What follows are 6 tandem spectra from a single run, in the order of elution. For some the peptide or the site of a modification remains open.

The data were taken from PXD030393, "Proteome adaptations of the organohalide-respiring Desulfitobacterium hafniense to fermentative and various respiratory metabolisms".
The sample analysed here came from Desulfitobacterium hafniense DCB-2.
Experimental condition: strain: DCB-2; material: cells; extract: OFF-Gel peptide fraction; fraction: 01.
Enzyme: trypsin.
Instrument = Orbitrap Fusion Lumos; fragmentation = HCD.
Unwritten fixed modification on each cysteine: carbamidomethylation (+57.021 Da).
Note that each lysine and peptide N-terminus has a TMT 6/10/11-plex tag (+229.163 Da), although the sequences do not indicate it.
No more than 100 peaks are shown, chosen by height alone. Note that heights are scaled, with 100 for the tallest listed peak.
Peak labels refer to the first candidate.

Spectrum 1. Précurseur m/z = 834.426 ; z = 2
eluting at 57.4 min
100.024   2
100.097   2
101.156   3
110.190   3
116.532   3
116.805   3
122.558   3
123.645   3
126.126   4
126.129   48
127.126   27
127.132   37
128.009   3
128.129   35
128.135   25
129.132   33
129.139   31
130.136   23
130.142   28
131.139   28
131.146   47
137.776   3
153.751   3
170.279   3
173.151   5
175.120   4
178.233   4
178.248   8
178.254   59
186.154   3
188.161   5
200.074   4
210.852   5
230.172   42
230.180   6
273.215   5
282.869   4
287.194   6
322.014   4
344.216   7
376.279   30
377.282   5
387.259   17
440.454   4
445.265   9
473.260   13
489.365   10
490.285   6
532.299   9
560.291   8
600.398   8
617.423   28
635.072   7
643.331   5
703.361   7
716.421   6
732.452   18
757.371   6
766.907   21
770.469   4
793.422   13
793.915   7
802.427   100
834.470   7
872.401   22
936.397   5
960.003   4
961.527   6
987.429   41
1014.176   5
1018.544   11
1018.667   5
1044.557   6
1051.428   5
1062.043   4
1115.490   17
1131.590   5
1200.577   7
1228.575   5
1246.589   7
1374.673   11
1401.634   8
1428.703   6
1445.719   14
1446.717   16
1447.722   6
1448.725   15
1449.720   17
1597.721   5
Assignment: no confident match

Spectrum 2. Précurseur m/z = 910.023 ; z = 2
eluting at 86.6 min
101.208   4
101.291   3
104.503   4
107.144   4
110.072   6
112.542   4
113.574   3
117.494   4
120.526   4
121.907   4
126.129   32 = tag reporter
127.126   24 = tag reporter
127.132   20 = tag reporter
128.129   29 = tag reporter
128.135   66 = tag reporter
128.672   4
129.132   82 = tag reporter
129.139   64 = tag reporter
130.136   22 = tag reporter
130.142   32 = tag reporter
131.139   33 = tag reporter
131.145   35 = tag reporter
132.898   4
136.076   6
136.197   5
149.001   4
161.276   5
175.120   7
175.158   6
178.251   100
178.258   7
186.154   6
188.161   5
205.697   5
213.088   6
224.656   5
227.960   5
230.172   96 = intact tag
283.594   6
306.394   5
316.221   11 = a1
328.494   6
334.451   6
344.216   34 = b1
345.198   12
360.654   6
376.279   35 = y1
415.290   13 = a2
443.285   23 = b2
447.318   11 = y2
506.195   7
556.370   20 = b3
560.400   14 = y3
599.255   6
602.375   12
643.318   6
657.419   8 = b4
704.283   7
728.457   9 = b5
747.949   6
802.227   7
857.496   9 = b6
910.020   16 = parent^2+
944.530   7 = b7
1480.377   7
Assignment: NVLTAESAEDLAK [0.99]
Cleavages seen: 10 of 12

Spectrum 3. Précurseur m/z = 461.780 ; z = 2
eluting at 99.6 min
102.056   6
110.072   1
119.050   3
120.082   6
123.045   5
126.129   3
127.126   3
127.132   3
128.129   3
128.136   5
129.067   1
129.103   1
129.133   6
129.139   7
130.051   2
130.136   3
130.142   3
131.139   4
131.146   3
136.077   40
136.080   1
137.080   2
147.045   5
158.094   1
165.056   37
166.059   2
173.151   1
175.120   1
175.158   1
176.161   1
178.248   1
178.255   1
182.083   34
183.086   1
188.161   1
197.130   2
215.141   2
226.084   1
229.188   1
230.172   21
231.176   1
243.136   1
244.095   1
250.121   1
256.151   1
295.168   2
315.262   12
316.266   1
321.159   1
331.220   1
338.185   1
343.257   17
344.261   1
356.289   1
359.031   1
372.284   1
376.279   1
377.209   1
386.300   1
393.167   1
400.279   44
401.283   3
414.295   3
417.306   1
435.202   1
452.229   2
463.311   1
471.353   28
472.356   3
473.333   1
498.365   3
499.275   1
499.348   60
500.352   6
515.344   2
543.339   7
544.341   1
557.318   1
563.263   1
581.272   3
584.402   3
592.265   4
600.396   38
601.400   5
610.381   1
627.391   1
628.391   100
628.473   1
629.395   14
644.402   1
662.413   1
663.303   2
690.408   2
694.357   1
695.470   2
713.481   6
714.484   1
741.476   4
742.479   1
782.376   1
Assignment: no confident match

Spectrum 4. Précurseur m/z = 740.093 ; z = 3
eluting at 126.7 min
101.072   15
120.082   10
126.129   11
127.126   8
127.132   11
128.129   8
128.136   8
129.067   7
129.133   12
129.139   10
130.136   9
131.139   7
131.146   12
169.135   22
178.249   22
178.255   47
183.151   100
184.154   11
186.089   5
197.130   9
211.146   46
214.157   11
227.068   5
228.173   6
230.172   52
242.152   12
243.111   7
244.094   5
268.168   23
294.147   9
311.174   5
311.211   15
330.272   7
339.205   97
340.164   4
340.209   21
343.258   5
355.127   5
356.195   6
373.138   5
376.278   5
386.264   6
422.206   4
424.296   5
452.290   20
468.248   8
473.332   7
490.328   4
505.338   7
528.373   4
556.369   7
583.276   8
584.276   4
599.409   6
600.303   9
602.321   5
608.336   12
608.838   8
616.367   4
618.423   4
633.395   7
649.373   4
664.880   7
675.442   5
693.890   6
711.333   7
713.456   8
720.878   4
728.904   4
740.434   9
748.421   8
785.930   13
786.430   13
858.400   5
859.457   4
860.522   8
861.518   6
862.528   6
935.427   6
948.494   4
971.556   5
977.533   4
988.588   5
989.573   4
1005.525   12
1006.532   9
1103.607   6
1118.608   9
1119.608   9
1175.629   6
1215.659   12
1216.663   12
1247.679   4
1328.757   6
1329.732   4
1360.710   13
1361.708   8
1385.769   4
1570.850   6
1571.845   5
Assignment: no peptide assigned

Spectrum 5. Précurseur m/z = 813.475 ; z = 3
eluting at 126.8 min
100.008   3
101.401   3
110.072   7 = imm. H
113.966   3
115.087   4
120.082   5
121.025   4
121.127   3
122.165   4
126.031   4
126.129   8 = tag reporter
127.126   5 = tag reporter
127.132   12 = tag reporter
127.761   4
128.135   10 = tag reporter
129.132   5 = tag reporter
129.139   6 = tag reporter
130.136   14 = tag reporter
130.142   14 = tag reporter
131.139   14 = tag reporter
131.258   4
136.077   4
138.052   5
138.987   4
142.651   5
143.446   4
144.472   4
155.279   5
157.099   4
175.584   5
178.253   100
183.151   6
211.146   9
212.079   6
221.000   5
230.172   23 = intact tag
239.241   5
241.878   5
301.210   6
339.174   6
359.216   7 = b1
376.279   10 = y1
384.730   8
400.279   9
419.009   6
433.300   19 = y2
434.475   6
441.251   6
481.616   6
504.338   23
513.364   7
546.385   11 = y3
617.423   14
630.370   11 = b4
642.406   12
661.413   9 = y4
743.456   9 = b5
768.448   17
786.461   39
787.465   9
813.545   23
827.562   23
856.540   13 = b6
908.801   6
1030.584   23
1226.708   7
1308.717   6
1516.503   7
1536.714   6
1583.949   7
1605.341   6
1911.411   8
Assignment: EIASILLGTVEGDLHDIGK [0.90]
Cleavages seen: 8 of 18

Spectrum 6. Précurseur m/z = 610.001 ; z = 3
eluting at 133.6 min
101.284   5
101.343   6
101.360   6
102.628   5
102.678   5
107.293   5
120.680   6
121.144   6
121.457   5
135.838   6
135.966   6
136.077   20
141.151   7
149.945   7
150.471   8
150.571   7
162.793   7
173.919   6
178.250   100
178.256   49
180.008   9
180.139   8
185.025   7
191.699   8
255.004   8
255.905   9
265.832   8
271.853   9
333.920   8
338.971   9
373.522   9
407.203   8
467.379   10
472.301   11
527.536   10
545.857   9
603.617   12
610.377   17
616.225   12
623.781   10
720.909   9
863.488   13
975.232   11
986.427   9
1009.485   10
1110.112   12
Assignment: not identified